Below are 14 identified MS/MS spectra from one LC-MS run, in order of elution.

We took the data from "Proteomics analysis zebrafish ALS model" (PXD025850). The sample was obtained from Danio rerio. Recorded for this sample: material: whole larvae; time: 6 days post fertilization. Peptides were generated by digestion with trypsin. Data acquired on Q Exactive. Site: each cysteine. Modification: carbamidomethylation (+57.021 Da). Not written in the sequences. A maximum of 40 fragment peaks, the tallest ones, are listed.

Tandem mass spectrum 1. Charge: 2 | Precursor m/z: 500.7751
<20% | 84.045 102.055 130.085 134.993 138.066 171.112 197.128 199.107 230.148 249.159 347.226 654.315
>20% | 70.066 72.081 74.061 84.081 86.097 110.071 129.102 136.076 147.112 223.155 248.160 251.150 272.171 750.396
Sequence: HISTSGAVTK
Estimated confidence: 0.90
Modifications: none | Backbone bonds with an ion: 4 of 9 | Source protein: Uncharacterized protein si:ch211-132g1.3 isoform X1 (si:ch211-132g1.3, A0AC58JFY6) | Position in protein: 108-117 | Protein's organism: Danio rerio
Ion assignments:
y1 147.112
y2 248.160
y3 347.226
y8 750.396
b2 251.150
b7 654.315
y1-H2O 129.102
y1-NH3 130.085
y2-H2O 230.148
a2 223.155
internal AV 171.112
immonium V 72.081
immonium T 74.061
immonium K-NH3 84.081
immonium L/I 86.097
immonium H 110.071

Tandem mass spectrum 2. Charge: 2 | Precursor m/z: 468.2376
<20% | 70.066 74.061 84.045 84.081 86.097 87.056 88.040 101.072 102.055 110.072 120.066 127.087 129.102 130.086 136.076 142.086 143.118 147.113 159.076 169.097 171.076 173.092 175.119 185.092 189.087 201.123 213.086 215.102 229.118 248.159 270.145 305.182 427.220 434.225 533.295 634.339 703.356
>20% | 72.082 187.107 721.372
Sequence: DVSTVEGTK
Estimated confidence: 0.99
Modifications: none | Backbone bonds with an ion: 7 of 8 | Source protein: Titin isoform X1 (ttn.1, A0AC58GHJ4) | Position in protein: 1881-1889 | Protein's organism: Danio rerio
Ion assignments:
y1 147.113
y2 248.159
y3 305.182
y4 434.225
y5 533.295
y6 634.339
y7 721.372
b2 215.102
y1-H2O 129.102
y1-NH3 130.086
y7-H2O 703.356
a1 88.040
a2 187.107
internal GT 159.076
internal ST-H2O 171.076
internal ST 189.087
internal TV 201.123
internal VE 229.118
immonium V 72.082
immonium T 74.061
immonium E-H2O 84.045
immonium K-NH3 84.081
immonium E 102.055

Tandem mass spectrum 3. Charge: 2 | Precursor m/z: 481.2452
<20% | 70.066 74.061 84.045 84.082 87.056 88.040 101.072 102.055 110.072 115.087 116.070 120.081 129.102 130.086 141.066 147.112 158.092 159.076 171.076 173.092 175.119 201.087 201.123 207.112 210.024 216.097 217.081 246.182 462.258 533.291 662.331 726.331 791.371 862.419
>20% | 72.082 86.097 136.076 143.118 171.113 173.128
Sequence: VAEEATDVK
Estimated confidence: 0.99
Modifications: none | Backbone bonds with an ion: 7 of 8 | Source protein: Uncharacterized protein si:ch211-266g18.10 isoform X1 (si:ch211-266g18.10, A0A8M9P0E4) | Position in protein: 441-449 | Protein's organism: Danio rerio
Ion assignments:
y1 147.112
y2 246.182
y4 462.258
y5 533.291
y6 662.331
y7 791.371
y8 862.419
b2 171.113
y1-H2O 129.102
y1-NH3 130.086
a2 143.118
internal AT 173.092
internal AE 201.087
internal TD 217.081
immonium V 72.082
immonium T 74.061
immonium E-H2O 84.045
immonium K-NH3 84.082
immonium D 88.040
immonium E 102.055

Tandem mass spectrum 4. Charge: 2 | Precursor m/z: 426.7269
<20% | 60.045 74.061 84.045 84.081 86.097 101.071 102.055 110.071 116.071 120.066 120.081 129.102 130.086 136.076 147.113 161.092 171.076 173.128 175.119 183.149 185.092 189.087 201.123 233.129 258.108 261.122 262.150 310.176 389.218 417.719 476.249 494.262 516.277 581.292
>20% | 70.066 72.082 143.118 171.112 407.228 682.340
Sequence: AVTSSPYK
Estimated confidence: 0.99
Modifications: none | Backbone bonds with an ion: 6 of 7 | Source protein: Myomesin 1A (skelemin) (myom1a, A0A8M1NUG4) | Position in protein: 774-781 | Protein's organism: Danio rerio
Ion assignments:
y1 147.113
y2 310.176
y3 407.228
y4 494.262
y5 581.292
y6 682.340
b2 171.112
y1-H2O 129.102
y1-NH3 130.086
y3-H2O 389.218
y4-H2O 476.249
a2 143.118
prec-H2O^2 417.719
internal TS-CO 161.092
internal TS-H2O 171.076
internal VT-CO 173.128
internal SP 185.092
internal TS 189.087
internal VT 201.123
internal PY-CO 233.129
internal PY 261.122
immonium S 60.045
immonium P 70.066
immonium V 72.082
immonium T 74.061
immonium K-NH3 84.081
immonium Y 136.076

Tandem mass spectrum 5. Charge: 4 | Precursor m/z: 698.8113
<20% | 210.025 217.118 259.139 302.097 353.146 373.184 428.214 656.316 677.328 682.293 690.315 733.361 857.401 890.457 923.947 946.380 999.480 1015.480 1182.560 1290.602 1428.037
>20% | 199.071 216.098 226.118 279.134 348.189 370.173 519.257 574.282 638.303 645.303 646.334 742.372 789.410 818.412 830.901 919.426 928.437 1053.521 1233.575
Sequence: SSDGEESAPSGQPSDKPHAADPAPESGGK
Estimated confidence: 0.90
Modifications: none | Backbone bonds with an ion: 9 of 28 | Source protein: Enolase-phosphatase E1 (si:ch211-137a8.4, X1WH50) | Position in protein: 516-544 | Protein's organism: Danio rerio
Ion assignments:
y4 348.189
y6 574.282
y8 742.372
y9 857.401
y10 928.437
y11 999.480
y13 1233.575
y17^2 830.901
y21^2 1015.480
y21^3 677.328
y6-NH3^2 279.134
internal QP 226.118
internal DGE 302.097
internal PSGQ 370.173
internal PSDK 428.214

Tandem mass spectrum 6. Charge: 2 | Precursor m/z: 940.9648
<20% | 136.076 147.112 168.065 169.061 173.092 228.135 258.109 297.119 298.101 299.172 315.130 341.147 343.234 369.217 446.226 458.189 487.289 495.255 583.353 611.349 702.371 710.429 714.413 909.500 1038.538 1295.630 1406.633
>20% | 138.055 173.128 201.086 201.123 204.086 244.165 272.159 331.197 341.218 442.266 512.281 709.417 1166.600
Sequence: TVAEGQEGAEAEPAVTPPK
Estimated confidence: 0.99
Modifications: none | Backbone bonds with an ion: 11 of 18 | Source protein: Caveolae-associated protein 4a (cavin4a, A1L260) | Position in protein: 277-295 | Protein's organism: Danio rerio
Ion assignments:
y1 147.112
y2 244.165
y3 341.218
y4 442.266
y7 709.417
y9 909.500
y10 1038.538
y12 1166.600
y13 1295.630
b2 201.123
b3 272.159
a2 173.128
internal AE-CO 173.092
internal AE 201.086
internal QE 258.109
internal EGQ-H2O 297.119
internal EGQ 315.130

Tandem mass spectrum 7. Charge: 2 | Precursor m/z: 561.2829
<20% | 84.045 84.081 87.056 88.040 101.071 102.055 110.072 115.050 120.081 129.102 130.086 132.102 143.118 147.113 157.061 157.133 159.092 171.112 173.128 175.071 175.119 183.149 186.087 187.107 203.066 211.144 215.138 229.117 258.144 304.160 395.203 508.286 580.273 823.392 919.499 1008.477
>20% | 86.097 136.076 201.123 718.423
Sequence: LGQGSVFEER
Estimated confidence: 0.99
Modifications: none | Backbone bonds with an ion: 6 of 9 | Source protein: Laminin subunit beta-2 isoform X1 (lamb2, A0A8M2B8V2) | Position in protein: 560-569 | Protein's organism: Danio rerio
Ion assignments:
y1 175.119
y2 304.160
y4 580.273
y7 823.392
y9 1008.477
b2 171.112
a2 143.118
immonium E-H2O 84.045
immonium L/I 86.097
immonium Q 101.071
immonium E 102.055
immonium F 120.081

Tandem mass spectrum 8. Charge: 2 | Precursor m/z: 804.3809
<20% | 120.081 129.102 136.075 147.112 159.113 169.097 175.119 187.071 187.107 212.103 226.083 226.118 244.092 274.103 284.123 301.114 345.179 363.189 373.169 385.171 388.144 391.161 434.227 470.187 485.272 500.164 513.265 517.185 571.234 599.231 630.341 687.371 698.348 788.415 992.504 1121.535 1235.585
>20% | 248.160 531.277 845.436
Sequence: VSGENEFGTGVPADTK
Estimated confidence: 0.99
Modifications: none | Backbone bonds with an ion: 13 of 15 | Source protein: Titin isoform X1 (ttn.1, A0AC58GHJ4) | Position in protein: 20694-20709 | Protein's organism: Danio rerio
Ion assignments:
y1 147.112
y2 248.160
y3 363.189
y4 434.227
y5 531.277
y6 630.341
y7 687.371
y8 788.415
y9 845.436
y10 992.504
y11 1121.535
y12 1235.585
b2 187.107
b4 373.169
y1-H2O 129.102
y3-H2O 345.179
y5-H2O 513.265
b2-H2O 169.097
b3-H2O 226.118
b5-NH3 470.187
b6-NH3 599.231
a2 159.113
internal GE 187.071
internal EN-H2O 226.083
internal EN 244.092
internal SGE 274.103
internal PAD 284.123
internal GEN 301.114
internal PADT 385.171
internal SGEN 388.144
internal NEF 391.161
immonium F 120.081

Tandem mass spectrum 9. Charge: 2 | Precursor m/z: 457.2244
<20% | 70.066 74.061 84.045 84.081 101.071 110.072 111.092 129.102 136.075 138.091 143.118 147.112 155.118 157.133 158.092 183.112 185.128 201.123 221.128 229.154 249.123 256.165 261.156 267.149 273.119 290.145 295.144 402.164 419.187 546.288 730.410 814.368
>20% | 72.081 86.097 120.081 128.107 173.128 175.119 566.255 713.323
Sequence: VTFFEDR
Estimated confidence: 0.99
Modifications: none | Backbone bonds with an ion: 6 of 6
Ion assignments:
y1 175.119
y2 290.145
y3 419.187
y4 566.255
y5 713.323
y6 814.368
b2 201.123
y1-NH3 158.092
y2-NH3 273.119
y3-NH3 402.164
b2-H2O 183.112
a2 173.128
internal TF-CO 221.128
internal TF 249.123
internal FF-CO 267.149
internal FF 295.144
immonium V 72.081
immonium T 74.061
immonium E-H2O 84.045
immonium F 120.081

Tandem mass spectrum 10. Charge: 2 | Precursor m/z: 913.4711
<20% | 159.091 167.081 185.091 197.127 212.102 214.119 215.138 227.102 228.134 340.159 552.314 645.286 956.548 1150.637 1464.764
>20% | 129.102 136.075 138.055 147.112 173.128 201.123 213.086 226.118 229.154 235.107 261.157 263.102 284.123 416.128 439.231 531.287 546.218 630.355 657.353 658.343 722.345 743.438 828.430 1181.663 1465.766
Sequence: FDVPDAPQNVIVGNVNK
Estimated confidence: 0.90
Modifications: none | Backbone bonds with an ion: 9 of 16 | Source protein: Titin isoform X1 (ttn.2, A0AC58GHF7) | Position in protein: 11826-11842 | Protein's organism: Danio rerio
Ion assignments:
y1 147.112
y2 261.157
y5 531.287
y6 630.355
y7 743.438
y9 956.548
y11 1181.663
y14 1464.764
b2 263.102
b6 645.286
y1-H2O 129.102
a2 235.107
internal PDA 284.123
internal PQN 340.159
internal PQNV 439.231
internal PQNVI 552.314
y14+i 1465.766

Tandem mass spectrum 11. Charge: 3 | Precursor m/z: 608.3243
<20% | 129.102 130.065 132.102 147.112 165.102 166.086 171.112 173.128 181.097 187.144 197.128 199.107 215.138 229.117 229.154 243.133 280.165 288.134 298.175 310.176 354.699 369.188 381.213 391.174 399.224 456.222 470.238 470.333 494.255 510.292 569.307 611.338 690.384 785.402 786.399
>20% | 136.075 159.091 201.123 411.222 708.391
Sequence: LSWTVVDSNIPTVTYK
Estimated confidence: 0.90
Modifications: none | Backbone bonds with an ion: 7 of 15 | Source protein: Titin isoform X1 (ttn.1, A0AC58GHJ4) | Position in protein: 19190-19205 | Protein's organism: Danio rerio
Ion assignments:
y1 147.112
y2 310.176
y3 411.222
y4 510.292
y5 611.338
y6 708.391
y6^2 354.699
b2 201.123
y1-H2O 129.102
y6-H2O 690.384
b3-H2O 369.188
b4-H2O 470.238
b5-H2O 569.307
a2 173.128
internal PT-CO 171.112
internal PT-H2O 181.097
internal PT 199.107
internal PTV-H2O 280.165
internal WT 288.134
internal PTV 298.175
internal PTVT 399.224
immonium Y 136.075
immonium W 159.091

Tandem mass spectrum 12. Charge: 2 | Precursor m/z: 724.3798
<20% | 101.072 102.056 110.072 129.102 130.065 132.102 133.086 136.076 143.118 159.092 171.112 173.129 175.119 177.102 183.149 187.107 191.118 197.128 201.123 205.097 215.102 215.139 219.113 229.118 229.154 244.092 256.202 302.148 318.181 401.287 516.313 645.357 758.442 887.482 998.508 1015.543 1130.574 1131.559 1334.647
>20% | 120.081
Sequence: LGFDQEIEDLIR
Estimated confidence: 0.90
Modifications: none | Backbone bonds with an ion: 10 of 11 | Source protein: Transmembrane protein 178B (tmem178b, Q1L8F4) | Position in protein: 115-126 | Protein's organism: Danio rerio
Ion assignments:
y1 175.119
y3 401.287
y4 516.313
y5 645.357
y6 758.442
y7 887.482
y8 1015.543
y9 1130.574
y11 1334.647
b2 171.112
b3 318.181
y8-NH3 998.508
a2 143.118
internal GF-CO 177.102
internal DL-CO 201.123
internal GF 205.097
internal DL 229.118
internal DQ 244.092
immonium Q 101.072
immonium E 102.056
immonium F 120.081

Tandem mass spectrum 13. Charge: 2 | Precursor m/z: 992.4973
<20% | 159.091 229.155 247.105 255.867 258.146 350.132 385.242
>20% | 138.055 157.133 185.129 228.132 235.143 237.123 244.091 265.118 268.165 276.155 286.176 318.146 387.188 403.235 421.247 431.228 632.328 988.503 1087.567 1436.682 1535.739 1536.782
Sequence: LATYVSDFVNELNLEEK
Estimated confidence: 0.99
Modifications: none | Backbone bonds with an ion: 8 of 16 | Source protein: Apolipoprotein Bb, tandem duplicate 1 isoform X1 (apobb.1, A0A8M2B7H0) | Position in protein: 1973-1989 | Protein's organism: Danio rerio
Ion assignments:
y2 276.155
y5 632.328
y8 988.503
y9 1087.567
y12 1436.682
y13 1535.739
b2 185.129
b3 286.176
y2-H2O 258.146
y3-H2O 387.188
b3-H2O 268.165
b4-H2O 431.228
a2 157.133
internal LN 228.132
internal TY-CO 237.123
internal NE 244.091
internal TY-H2O 247.105
internal TY 265.118
internal SDF 350.132

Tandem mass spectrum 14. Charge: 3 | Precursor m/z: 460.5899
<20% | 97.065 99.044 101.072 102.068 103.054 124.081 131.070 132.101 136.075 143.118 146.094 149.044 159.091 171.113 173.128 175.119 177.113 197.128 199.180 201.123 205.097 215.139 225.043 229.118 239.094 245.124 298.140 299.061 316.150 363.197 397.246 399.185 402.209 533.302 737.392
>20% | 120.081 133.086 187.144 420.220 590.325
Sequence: TLLDSIFGIGTSR
Estimated confidence: 0.99
Modifications: none | Backbone bonds with an ion: 7 of 12 | Source protein: IgGFc-binding protein (si:dkey-65b12.6, A0A8M6YYG1) | Position in protein: 167-179 | Protein's organism: Danio rerio
Ion assignments:
y1 175.119
y3 363.197
y4 420.220
y5 533.302
y6 590.325
y7 737.392
b2 215.139
y2-NH3 245.124
y4-H2O 402.209
b2-H2O 197.128
a2 187.144
internal GI-CO 143.118
internal GI 171.113
internal SI-CO 173.128
internal SI 201.123
internal FG 205.097
internal LD 229.118
internal LDS-H2O 298.140
internal LDS 316.150
immonium F 120.081